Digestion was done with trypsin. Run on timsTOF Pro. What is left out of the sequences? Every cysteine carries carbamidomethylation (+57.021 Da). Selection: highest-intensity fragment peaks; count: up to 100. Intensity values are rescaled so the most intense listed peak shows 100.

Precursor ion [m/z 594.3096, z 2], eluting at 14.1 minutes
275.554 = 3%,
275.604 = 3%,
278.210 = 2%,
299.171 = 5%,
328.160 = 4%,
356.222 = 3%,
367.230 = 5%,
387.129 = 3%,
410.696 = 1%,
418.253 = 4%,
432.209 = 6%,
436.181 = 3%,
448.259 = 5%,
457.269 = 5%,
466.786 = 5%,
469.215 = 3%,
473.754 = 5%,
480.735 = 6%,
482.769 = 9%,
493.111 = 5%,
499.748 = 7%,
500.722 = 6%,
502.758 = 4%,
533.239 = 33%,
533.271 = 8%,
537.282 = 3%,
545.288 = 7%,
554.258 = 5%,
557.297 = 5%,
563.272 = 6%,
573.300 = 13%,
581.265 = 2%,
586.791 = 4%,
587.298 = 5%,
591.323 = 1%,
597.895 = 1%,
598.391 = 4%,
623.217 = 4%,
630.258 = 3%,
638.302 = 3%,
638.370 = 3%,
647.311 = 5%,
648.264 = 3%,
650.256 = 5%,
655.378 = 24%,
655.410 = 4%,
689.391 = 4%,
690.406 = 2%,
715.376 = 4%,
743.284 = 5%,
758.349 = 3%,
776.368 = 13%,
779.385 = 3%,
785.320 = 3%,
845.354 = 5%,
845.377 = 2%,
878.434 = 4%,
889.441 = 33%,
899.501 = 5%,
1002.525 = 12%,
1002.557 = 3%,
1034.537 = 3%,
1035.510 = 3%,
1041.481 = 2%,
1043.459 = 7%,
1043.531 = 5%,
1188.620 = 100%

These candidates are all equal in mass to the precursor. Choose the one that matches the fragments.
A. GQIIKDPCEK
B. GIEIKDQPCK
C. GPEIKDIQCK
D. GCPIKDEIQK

It is A, GQIIKDPCEK. Matching b and y ions: 8 for A, 0 for B, 0 for C and 0 for D.

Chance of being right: 0.99
Fragment assignments: y3 = 436.181, y4 = 533.239, y5 = 648.264, y6 = 776.368, y7 = 889.441, y8 = 1002.525, b3 = 299.171, b6 = 655.378, y5-H2O = 630.258, y6-H2O = 758.349, internal-PCE = 387.129